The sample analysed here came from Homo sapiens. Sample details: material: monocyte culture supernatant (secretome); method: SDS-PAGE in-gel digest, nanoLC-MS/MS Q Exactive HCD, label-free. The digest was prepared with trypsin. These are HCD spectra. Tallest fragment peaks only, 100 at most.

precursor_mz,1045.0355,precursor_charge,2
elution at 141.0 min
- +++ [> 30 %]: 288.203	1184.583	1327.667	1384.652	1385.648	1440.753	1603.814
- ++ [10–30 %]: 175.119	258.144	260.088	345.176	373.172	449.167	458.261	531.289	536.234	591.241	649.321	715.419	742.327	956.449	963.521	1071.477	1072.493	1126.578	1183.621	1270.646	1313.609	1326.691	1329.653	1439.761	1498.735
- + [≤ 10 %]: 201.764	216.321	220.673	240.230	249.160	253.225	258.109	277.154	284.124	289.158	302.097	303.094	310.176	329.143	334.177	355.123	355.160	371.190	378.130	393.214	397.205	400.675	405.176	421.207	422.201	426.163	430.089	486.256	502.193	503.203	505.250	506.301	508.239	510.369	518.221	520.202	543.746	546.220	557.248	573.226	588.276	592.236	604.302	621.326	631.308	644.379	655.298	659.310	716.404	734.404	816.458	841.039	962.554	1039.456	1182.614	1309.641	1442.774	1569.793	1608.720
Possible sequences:
* IDSGLYLGSGYFTAIQN(deam)LR - 85%
* IDSGLYLGSGYFTAIQ(deam)NLR - 10%
The site of the modification is ambiguous.
PTMs: deamidation on N17 | Chemical formula: C95H145N23O30 | Calculated mass: 2088.0528 Da | Error: +1.8 ppm | Matched intensity: 47% | From protein: Lactotransferrin (LTF, P02788) | Position in protein: 333-351
Annotated peaks for the first candidate: 1327.667 = y12, 1440.753 = y13, 288.203 = y2, 1603.814 = y14, 1270.646 = y11, 1183.621 = y10, 373.172 = b4, 963.521 = y8, 649.321 = b6, 175.119 = y1, 345.176 = a4, 260.088 = internal DSG, 531.289 = y4, 258.144 = internal SGL, 458.261 = a5, 355.160 = b4-H2O, 816.458 = y7, 421.207 = internal SGLY, 621.326 = a6, 486.256 = b5, 644.379 = y5, 334.177 = internal GLY, 249.160 = internal LY-CO, 277.154 = internal LY, 631.308 = b6-H2O